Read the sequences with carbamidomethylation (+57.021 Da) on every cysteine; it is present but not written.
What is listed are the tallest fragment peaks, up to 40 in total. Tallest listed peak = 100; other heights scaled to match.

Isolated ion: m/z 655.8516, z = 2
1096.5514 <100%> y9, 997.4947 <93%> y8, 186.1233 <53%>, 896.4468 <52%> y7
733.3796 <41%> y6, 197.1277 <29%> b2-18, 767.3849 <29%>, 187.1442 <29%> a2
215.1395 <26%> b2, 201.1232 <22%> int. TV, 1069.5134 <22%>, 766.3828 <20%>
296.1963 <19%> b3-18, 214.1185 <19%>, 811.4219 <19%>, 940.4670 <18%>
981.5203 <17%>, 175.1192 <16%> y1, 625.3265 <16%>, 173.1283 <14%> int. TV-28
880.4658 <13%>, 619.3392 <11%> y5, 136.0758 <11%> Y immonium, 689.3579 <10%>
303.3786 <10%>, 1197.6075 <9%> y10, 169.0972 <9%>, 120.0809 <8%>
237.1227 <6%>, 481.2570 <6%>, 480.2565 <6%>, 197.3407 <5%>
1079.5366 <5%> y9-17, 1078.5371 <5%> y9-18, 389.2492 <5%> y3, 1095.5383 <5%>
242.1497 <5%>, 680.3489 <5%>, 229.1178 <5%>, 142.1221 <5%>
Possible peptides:
1) LTVTYNTETIR (prob. 0.99)
Error: +0.7 ppm
Matched intensity: 61%
Cleavages seen: 8 of 10

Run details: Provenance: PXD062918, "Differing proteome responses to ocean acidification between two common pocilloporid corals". The analysed material came from Stylophora pistillata. Sample conditions: material: whole body tissue; treatment: seawater pCO2 ~940 ppm; time: 62 days; medium: seawater at 28 C; method: Q Exactive HF, label-free. Proteins were digested with trypsin. The data were collected using HCD fragmentation.